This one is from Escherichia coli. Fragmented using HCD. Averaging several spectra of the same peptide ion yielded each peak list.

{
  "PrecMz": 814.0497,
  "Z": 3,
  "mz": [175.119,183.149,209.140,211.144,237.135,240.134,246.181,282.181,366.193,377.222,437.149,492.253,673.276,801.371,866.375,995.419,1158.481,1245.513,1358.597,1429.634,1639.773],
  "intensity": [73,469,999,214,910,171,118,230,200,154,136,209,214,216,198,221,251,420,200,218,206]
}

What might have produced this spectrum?
1) HVFC[+57.0215]EKPIALSYEDC[+57.0215]VDMVK (confident)

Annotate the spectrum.
246.181  y2
377.222  y3
492.253  y4
866.375  y7
995.419  y8
1158.481  y9
1245.513  y10
1358.597  y11
1429.634  y12
1639.773  y14
237.135  b2
673.276  b5
801.371  b6
366.193  b3-H2O
209.140  a2
183.149  internal PI-CO
211.144  internal PI
282.181  internal PIA
437.149  internal FC[+57.0215]E

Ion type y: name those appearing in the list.
y2, y3, y4, y7, y8, y9, y10, y11, y12 and y14.